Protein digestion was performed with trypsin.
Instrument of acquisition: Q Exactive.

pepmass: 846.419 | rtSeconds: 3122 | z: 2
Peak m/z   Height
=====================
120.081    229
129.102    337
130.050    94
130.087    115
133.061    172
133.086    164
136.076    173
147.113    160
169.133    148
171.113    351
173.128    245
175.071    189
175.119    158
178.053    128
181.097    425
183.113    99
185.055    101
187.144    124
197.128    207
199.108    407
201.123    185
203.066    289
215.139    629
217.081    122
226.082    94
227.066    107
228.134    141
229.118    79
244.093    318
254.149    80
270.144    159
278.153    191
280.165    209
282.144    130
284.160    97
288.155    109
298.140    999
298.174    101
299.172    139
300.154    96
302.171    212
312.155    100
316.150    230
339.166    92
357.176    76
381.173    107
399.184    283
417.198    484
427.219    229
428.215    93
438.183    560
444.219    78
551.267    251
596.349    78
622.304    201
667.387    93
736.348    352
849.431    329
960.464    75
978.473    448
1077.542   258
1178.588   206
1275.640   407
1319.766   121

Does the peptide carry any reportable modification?
Yes. Modification list: carbamidomethylation on C13.

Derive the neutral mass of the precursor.
M = (m/z − 1.00728) × 2 = 1690.823 Da.

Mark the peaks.
147.113  y1
278.153  y2
438.183  y3
551.267  y4
622.304  y5
736.348  y6
849.431  y7
978.473  y8
1077.542  y9
1178.588  y10
1275.640  y11
203.066  b2
316.150  b3
417.198  b4
129.102  y1-H2O
130.087  y1-NH3
960.464  y8-H2O
185.055  b2-H2O
298.140  b3-H2O
399.184  b4-H2O
175.071  a2
288.155  a3
171.113  int TP-CO
173.128  int SI-CO
181.097  int TP-H2O
183.113  int SI-H2O
187.144  int IT-CO
197.128  int IT-H2O
199.108  int TP
201.123  int SI
215.139  int IT
228.134  int LN
229.118  int VE
280.165  int PTV-H2O
282.144  int TPT-H2O
284.160  int SIT-H2O
298.174  int PTV
299.172  int LNA
300.154  int TPT
302.171  int SIT
339.166  int ELN-H2O
357.176  int ELN
427.219  int PTVE
428.215  int ELNA

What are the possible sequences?
1. DSITPTVELNALC(cam)MK (confident, 99%)

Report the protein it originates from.
Double-stranded RNA-binding protein Staufen homolog 1 (stau1.L, Q5MNU4), residues 187 to 201; it is shared, with other genes numbering 6.

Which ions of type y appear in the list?
y1, y2, y3, y4, y5, y6, y7, y8, y9, y10 and y11.

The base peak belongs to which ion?
m/z 298.140 corresponds to b3-H2O, i.e. the first 3 residues (DSI), charge 1+ after loss of water.

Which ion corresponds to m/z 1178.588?
Assignment for m/z 1178.588: y10, i.e. the last 10 residues (TVELNALCMK), charge 1+.